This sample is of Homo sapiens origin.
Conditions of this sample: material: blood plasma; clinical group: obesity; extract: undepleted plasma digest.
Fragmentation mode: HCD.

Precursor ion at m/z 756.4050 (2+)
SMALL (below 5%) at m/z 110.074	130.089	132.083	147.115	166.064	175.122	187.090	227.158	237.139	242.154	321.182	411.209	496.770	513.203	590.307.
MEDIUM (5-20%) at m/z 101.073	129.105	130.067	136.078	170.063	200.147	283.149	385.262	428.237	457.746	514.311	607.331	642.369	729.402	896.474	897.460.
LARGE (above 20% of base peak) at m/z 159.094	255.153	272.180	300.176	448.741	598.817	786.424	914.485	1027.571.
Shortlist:
* [+43.0058]-VRWLQGSQELPR (confidence 0.99)
Molecular formula: C66H106N22O19; Monoisotopic mass: 1510.8005 Da; Intensity explained: 82%; Backbone bonds with an ion: 10 of 11; Residues the ladder does not order: V1-R2
Peak annotations: y8 (914.485), y2 (272.180), y7 (786.424), WL internal (300.176), imm(W) (159.094), y10-NH3^2 (598.817), y9 (1027.571), y8-H2O^2 (448.741), y8-NH3 (897.460), imm(Q) (101.073), y8^2 (457.746), y6 (729.402), y3 (385.262), WLQ internal (428.237), y4 (514.311), y10^2 (607.331), y5 (642.369), y8-H2O (896.474), LQ internal (242.154), y1 (175.122)